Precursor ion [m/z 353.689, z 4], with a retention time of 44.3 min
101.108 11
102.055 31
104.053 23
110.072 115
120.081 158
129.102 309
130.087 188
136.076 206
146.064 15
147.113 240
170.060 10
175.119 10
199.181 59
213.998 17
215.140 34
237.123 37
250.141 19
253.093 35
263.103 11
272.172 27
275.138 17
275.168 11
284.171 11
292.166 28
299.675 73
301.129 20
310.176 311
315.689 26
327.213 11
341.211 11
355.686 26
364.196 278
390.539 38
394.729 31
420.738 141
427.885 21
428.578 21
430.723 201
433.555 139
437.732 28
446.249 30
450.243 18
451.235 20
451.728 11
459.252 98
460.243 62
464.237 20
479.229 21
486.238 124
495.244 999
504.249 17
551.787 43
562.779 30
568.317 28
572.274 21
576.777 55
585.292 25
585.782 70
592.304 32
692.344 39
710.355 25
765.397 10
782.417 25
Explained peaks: 147.113 = y1 +K; 310.176 = y2 +Y; 572.274 = y4 +FD; 390.539 = y9+++; 433.555 = y10+++ +E; 420.738 = b7++; 551.787 = b9++ +FD; 129.102 = y1-H2O; 130.087 = y1-NH3; 292.166 = y2-H2O; 215.140 = a2; 101.108 = imm. K; 102.055 = imm. E; 120.081 = imm. F; 136.076 = imm. Y
Potential peptides:
#1 LEGRRLDFDYK [almost certain]
PTMs: none; Explained intensity: 39%; Cleavages seen: 5 of 10; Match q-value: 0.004; Measured neutral mass: 1410.727 Da; Order not fixed by the main ion series: G3-D7, F8-D9

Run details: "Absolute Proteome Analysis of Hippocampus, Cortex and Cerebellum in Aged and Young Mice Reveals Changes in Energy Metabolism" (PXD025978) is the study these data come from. Biological source: Mus musculus. Experimental condition: strain: C57BL/10J; extract: SDS lysate, MED FASP LysC and trypsin digest. The protease used was trypsin. Spectra were acquired by HCD fragmentation; the instrument was Q Exactive HF.